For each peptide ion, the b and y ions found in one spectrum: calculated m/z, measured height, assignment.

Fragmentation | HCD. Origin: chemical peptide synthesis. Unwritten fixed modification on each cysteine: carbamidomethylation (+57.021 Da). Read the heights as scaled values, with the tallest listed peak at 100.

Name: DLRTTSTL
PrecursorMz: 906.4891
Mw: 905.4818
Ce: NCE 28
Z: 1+
mz|Int.|Ion
385.219|8|b3
486.267|4|b4
678.378|5|y6
775.394|7|b7
791.462|100|y7
END

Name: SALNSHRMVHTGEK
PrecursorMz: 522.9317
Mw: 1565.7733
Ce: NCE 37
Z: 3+
mz|Int.|Ion
147.113|43|y1
159.076|74|b2
272.160|9|b3
276.155|7|y2
333.177|40|y3
383.701|6|b7^2+
434.225|67|y4
473.235|6|b5
479.250|7|y8^2+
547.780|20|y9^2+
567.285|5|b10^2+
571.283|29|y5
591.296|44|y10^2+
617.809|11|b11^2+
648.317|100|y11^2+
670.352|9|y6
704.859|79|y12^2+
740.378|26|y13^2+
801.392|6|y7
957.493|6|y8
1133.563|6|b10
1181.584|9|y10
END

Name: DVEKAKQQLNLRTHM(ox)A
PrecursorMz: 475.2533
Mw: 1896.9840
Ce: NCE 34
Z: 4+
mz|Int.|Ion
215.103|100|b2
237.090|83|y2
316.153|1|y5^2+
344.145|10|b3
372.695|3|y6^2+
374.149|8|y3
400.219|7|b7^2+
429.716|13|y7^2+
452.579|8|y11^3+
464.248|7|b8^2+
472.240|8|b4
476.258|26|y12^3+
486.258|27|y8^2+
508.955|7|b13^3+
518.956|48|y13^3+
520.790|3|b9^2+
543.277|17|b5
550.287|47|y9^2+
554.641|46|b14^3+
561.970|92|y14^3+
594.993|8|y15^3+
614.317|17|y10^2+
631.298|7|y5
634.354|3|b11^2+
671.372|7|b6
678.364|21|y11^2+
713.883|33|y12^2+
744.382|6|y6
762.928|6|b13^2+
777.930|4|y13^2+
858.425|11|y7
971.509|6|y8
END

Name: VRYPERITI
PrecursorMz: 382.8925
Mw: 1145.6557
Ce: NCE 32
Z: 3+
mz|Int.|Ion
132.102|20|y1
210.124|2|b3^2+
233.150|7|y2
256.177|27|b2
323.171|1|b5^2+
364.719|2|y6^2+
401.222|100|b6^2+
419.240|27|b3
457.764|10|b7^2+
502.335|11|y4
508.288|16|b8^2+
516.293|2|b4
524.301|10|y8^2+
631.377|10|y5
645.336|13|b5
728.430|5|y6
END

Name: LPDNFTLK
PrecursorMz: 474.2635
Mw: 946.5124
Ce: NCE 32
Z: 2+
mz|Int.|Ion
147.113|11|y1
211.144|8|b2
260.197|3|y2
326.171|1|b3
361.245|3|y3
417.721|100|y7^2+
508.313|3|y4
587.282|1|b5
622.356|9|y5
737.383|23|y6
834.436|30|y7
END

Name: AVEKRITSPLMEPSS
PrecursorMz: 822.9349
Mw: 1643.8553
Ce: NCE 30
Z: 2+
mz|Int.|Ion
171.113|5|b2
193.082|17|y2
290.135|100|y3
300.155|8|b3
419.177|9|y4
443.261|1|b8^2+
491.788|2|b9^2+
548.330|9|b10^2+
550.218|2|y5
584.352|4|b5
613.850|12|b11^2+
673.361|1|y12^2+
678.371|34|b12^2+
697.436|3|b6
726.898|8|b13^2+
737.882|1|y13^2+
760.355|7|y7
770.414|5|b14^2+
798.483|5|b7
847.387|2|y8
885.515|7|b8
982.568|1|b9
1095.652|12|b10
1217.620|1|y11
1226.693|18|b11
1355.735|64|b12
1474.757|1|y13
END

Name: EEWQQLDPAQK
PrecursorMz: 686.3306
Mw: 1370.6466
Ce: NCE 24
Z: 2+
mz|Int.|Ion
147.113|20|y1
259.092|19|b2
275.171|9|y2
346.208|4|y3
443.261|100|y4
445.172|8|b3
464.248|9|y8^2+
557.288|52|y9^2+
558.288|46|y5
573.230|9|b4
671.372|43|y6
701.289|8|b5
799.431|54|y7
814.373|15|b6
927.489|23|y8
929.400|10|b7
1113.569|10|y9
END

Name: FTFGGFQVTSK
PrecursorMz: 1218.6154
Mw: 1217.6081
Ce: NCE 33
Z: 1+
mz|Int.|Ion
147.113|9|y1
234.145|33|y2
249.123|21|b2
335.193|69|y3
434.261|93|y4
510.235|47|b5
562.320|92|y5
657.303|47|b6
709.388|48|y6
766.409|37|y7
785.362|100|b7
823.431|94|y8
884.430|48|b8
970.499|69|y9
985.478|17|b9
1071.547|24|y10
END

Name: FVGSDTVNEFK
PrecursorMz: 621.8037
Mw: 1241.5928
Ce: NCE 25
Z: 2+
mz|Int.|Ion
147.113|1|y1
247.144|32|b2
294.181|4|y2
304.166|4|b3
391.198|1|b4
423.224|1|y3
498.735|1|y9^2+
506.225|1|b5
537.267|5|y4
548.269|5|y10^2+
607.272|1|b6
636.335|2|y5
706.341|1|b7
737.383|5|y6
820.384|1|b8
852.410|6|y7
939.442|6|y8
949.426|1|b9
996.463|100|y9
1095.532|5|y10
END

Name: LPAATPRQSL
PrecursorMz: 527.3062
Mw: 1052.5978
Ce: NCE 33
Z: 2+
mz|Int.|Ion
132.102|2|y1
211.144|16|b2
219.134|2|y2
282.181|8|b3
300.677|1|y5^2+
347.193|1|y3
351.201|1|y6^2+
353.218|4|b4
386.719|1|y7^2+
418.243|1|b8^2+
422.238|1|y8^2+
454.266|2|b5
461.759|17|b9^2+
470.764|100|y9^2+
503.294|2|y4
600.346|50|y5
701.394|30|y6
707.420|1|b7
772.431|65|y7
835.478|1|b8
843.468|89|y8
922.510|1|b9
940.521|23|y9
END

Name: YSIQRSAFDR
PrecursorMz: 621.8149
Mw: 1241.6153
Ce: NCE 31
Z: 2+
mz|Int.|Ion
175.119|100|y1
251.103|12|b2
290.146|2|y2
437.214|3|y3
440.225|2|y7^2+
492.245|2|b4
496.767|3|y8^2+
508.251|4|y4
595.283|20|y5
648.346|9|b5
735.378|3|b6
806.416|4|b7
953.484|8|b8
1068.511|91|b9
END

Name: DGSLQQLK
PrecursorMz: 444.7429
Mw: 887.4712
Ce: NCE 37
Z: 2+
mz|Int.|Ion
147.113|97|y1
173.056|100|b2
258.661|1|y4^2+
260.088|52|b3
260.197|62|y2
315.203|6|y5^2+
373.172|3|b4
388.255|38|y3
501.230|1|b5
516.314|60|y4
629.398|44|y5
716.430|17|y6
773.452|5|y7
END

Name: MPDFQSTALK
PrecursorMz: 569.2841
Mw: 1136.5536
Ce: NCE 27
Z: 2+
mz|Int.|Ion
147.113|6|y1
229.101|4|b2
260.197|3|y2
331.234|2|y3
344.127|4|b3
432.282|2|y4
491.196|2|b4
503.764|100|y9^2+
519.314|7|y5
619.254|1|b5
647.372|6|y6
794.441|13|y7
878.371|2|b8
909.468|28|y8
991.455|1|b9
1006.520|39|y9
END